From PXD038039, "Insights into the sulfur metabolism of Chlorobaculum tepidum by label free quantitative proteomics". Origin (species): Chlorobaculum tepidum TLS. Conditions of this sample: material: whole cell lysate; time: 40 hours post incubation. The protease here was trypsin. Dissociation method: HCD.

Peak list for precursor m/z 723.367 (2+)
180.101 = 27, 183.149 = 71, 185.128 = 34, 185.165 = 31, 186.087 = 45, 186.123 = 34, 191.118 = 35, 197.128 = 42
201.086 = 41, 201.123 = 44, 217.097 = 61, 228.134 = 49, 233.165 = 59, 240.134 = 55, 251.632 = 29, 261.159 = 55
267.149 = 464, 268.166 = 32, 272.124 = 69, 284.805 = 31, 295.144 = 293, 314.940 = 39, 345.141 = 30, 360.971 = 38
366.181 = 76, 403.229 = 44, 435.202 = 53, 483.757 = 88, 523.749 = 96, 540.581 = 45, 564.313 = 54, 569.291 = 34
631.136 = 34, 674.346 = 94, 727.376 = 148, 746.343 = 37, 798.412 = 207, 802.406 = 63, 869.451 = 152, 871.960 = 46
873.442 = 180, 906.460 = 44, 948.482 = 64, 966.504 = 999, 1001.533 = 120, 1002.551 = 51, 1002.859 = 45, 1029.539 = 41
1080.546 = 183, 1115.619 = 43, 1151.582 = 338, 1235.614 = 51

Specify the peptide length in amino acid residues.
The peptide has 12 residues.

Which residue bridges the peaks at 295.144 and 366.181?
Taking the difference yields 71.037, in agreement with alanine (A), residue mass 71.037.

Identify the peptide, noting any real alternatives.
FFANPAAYFLER (prob. 99%)

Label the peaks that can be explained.
y4: 564.313
y5: 727.376
y6: 798.412
y7: 869.451
y8: 966.504
y8 2+: 483.757
y9: 1080.546
y10: 1151.582
b2: 295.144
b3: 366.181
a2: 267.149
internal-AN: 186.087
internal-FL-CO: 233.165
internal-PAA: 240.134
internal-FL: 261.159

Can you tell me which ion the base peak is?
m/z 966.504 is assigned as y8, that is, the last 8 residues (PAAYFLER), charge 1+.

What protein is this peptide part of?
RecBCD enzyme subunit RecC (recC, Q8KDI2), residues 792 to 803.